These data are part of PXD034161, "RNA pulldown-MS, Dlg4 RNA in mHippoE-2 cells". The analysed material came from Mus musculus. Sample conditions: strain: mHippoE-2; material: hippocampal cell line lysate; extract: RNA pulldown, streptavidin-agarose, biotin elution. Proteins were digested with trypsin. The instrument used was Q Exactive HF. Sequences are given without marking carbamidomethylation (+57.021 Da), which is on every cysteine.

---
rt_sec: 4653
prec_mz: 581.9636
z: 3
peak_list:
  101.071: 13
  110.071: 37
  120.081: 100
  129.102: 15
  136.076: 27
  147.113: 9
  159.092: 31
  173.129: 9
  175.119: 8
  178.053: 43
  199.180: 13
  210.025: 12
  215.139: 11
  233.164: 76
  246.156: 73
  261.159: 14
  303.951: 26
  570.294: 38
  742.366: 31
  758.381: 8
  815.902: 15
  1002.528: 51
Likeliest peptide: LFASWHGLQELTDAR 90%
Modifications: none
Elemental formula: C79H118N22O23
Precursor error: -2.9 ppm
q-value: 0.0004
From protein: IQ calmodulin-binding motif-containing protein 1 (Iqcb1, Q8BP00)
Protein's organism: Mus musculus
Neutral mass: 1742.869 Da
Residues the ladder does not order: A3-W5, G7-D13
Fragment matches: 175.12 y1; 246.16 y2; 1002.53 y9; 570.29 y10++; 815.90 y14++; 261.16 b2; 742.37 b6; 233.16 a2; 215.14 LT internal; 101.07 Imm-Q; 110.07 Imm-H; 120.08 Imm-F; 159.09 Imm-W